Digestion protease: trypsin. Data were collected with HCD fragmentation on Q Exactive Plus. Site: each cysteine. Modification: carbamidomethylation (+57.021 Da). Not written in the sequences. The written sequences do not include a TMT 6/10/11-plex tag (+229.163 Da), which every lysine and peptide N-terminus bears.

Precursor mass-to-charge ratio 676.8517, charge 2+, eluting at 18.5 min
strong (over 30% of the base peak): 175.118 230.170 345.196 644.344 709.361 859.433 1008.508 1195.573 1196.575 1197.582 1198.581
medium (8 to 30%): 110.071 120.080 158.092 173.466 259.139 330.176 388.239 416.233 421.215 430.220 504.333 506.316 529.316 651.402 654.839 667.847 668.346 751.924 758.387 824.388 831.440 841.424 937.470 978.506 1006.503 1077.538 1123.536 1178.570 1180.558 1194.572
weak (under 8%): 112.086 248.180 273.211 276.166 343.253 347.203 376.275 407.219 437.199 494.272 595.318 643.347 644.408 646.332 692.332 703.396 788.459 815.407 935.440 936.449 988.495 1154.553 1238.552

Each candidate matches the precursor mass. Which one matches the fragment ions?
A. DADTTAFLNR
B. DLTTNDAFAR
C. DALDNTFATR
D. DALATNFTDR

C - DALDNTFATR.

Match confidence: 99%
Explained peaks:
m/z 175.12: y1
m/z 276.17: y2
m/z 347.20: y3
m/z 494.27: y4
m/z 595.32: y5
m/z 709.36: y6
m/z 824.39: y7
m/z 937.47: y8
m/z 1008.51: y9
m/z 345.20: b1
m/z 416.23: b2
m/z 529.32: b3
m/z 644.34: b4
m/z 758.39: b5
m/z 859.43: b6
m/z 1006.50: b7
m/z 1077.54: b8
m/z 158.09: y1-NH3
m/z 259.14: y2-NH3
m/z 330.18: y3-NH3
m/z 692.33: y6-NH3
m/z 841.42: b6-H2O
m/z 988.50: b7-H2O
m/z 388.24: a2
m/z 831.44: a6
m/z 978.51: a7
m/z 667.85: precursor-H2O++
m/z 668.35: precursor-NH3++
m/z 112.09: immonium R-NH3
m/z 120.08: immonium F
m/z 230.17: whole tag